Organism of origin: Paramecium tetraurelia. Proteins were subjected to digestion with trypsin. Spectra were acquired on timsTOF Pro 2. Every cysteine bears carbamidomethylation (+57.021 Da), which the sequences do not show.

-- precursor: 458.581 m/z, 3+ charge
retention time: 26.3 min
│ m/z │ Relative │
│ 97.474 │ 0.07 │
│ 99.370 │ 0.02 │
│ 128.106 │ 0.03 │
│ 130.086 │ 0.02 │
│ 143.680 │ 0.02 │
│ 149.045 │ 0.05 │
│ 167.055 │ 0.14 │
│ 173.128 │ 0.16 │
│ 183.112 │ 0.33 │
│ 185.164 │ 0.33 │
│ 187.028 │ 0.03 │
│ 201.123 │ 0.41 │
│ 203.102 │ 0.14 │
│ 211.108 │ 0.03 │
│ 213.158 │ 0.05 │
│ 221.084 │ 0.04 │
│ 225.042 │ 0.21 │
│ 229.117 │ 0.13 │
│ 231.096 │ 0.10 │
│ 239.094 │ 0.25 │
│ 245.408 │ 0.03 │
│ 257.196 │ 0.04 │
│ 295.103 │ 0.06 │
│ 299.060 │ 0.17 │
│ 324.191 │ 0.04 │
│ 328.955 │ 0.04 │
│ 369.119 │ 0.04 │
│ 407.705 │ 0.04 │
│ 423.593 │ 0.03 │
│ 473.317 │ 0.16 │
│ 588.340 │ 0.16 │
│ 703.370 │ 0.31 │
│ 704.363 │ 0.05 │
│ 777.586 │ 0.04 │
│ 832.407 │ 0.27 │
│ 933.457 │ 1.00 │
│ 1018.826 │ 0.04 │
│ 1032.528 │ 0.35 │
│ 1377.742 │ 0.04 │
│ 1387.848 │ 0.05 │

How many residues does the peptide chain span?
A total of 12 residues.

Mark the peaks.
933.457 → y8
201.123 → a2
1032.528 → y9
185.164 → int(VI-CO)
703.370 → y6
832.407 → y7
588.340 → y5
473.317 → y4
203.102 → int(TE-CO)
229.117 → b2
231.096 → int(TE)
213.158 → int(VI)
407.705 → y7-H2O++
324.191 → b3-H2O
211.108 → b2-H2O
130.086 → y1-NH3

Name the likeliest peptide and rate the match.
EVIVTEDDGIRK
Posterior probability: 0.99

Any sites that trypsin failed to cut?
1, C-terminal to R11.

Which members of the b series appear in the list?
b2.